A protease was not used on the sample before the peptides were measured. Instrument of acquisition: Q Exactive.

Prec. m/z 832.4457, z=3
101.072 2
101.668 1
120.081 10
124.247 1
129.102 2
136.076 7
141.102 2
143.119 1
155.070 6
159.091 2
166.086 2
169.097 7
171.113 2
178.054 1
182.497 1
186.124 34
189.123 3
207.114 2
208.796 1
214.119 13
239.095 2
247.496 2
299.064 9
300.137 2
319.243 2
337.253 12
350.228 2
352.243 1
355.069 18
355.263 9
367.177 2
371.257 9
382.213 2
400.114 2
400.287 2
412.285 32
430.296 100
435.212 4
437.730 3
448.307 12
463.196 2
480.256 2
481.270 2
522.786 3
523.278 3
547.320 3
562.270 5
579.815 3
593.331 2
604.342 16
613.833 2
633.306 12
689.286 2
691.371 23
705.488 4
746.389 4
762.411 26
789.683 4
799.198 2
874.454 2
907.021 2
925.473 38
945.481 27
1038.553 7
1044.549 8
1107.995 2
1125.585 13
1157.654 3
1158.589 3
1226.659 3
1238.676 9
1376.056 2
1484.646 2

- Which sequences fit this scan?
  NVPAMYVAIQAVLSLYASGRTTGI
Confidence: 99%

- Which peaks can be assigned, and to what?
  immonium Q at 101.07; immonium Y at 136.08; y2-H2O at 171.11; a2 at 186.12; y2 at 189.12; b2 at 214.12; PAM internal at 300.14; b4 at 382.21; y5 at 547.32; PAMYV internal at 562.27; y6 at 604.34; PAMYVA internal at 633.31; y7 at 691.37; y8 at 762.41; y9 at 925.47; y10 at 1038.55; b20-NH3++ at 1044.55; y11 at 1125.59; b11 at 1158.59; y12 at 1238.68

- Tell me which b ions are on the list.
  b2, b4 and b11.